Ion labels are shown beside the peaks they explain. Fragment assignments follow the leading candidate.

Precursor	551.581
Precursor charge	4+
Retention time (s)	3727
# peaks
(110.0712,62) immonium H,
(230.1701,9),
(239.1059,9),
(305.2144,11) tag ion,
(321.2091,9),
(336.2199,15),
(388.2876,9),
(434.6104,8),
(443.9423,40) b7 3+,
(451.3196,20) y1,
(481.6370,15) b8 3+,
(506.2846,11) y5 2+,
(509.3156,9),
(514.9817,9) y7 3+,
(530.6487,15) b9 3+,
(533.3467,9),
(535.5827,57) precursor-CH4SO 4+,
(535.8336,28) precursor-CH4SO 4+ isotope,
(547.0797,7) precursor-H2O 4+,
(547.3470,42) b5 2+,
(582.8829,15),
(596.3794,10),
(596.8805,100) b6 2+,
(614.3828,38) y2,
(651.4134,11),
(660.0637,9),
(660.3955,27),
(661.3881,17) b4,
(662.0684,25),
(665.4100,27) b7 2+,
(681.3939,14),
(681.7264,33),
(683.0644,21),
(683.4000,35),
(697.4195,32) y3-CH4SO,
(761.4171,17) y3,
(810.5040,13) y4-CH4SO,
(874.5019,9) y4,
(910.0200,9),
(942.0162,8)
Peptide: (tmtpro)-AVADK(tmtpro)VHLM(ox)YK(tmtpro) 99%
Bonds covered: 7 of 10 | Protein: E3 ubiquitin/ISG15 ligase TRIM25 (TRIM25, Q14258) | Location: 592-602 | Species: Homo sapiens | Neutral mass: 2202.295 Da | Peptide ends: one end was not made by the enzyme | Order taken from the database: A1-D4

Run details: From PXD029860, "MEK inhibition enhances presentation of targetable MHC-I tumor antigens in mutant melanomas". The material is from Homo sapiens. Conditions of this sample: strain: IPC-298; material: melanoma cells. The peptides result from digestion with trypsin. Mass spectrometer: Orbitrap Exploris 480. Fragmentation method: HCD.